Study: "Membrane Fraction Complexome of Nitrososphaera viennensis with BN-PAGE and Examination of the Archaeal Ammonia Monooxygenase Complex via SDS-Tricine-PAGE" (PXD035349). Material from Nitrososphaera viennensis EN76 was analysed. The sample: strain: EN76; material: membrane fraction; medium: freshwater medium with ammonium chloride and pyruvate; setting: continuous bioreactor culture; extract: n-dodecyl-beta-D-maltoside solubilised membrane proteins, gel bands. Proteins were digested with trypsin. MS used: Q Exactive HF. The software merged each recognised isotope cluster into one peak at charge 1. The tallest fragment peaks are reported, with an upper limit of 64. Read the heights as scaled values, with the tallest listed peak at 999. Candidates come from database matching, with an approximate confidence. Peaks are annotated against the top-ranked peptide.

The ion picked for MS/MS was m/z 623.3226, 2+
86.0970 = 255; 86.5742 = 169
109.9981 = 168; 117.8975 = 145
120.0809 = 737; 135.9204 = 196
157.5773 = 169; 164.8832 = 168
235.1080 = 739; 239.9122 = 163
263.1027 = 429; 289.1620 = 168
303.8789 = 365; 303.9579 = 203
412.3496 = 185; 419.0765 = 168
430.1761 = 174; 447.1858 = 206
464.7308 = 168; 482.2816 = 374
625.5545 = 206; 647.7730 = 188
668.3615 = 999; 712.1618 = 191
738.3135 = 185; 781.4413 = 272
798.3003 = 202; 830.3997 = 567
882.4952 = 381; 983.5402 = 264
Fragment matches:
482.2816  y4
668.3615  y5
781.4413  y6
882.4952  y7
983.5402  y8
263.1027  b2
447.1858  b4-H2O
235.1080  a2
86.0970  imm(L/I)
120.0809  imm(F)
Candidate sequences:
  DFTTLWHGLR | very strong, 99%
Formula: C58H84N16O15
Explained intensity: 53%
Cleavages seen: 5 of 9
Observed mass: 1244.631 Da
Stretches of unproven order: D1-F2, H7-R10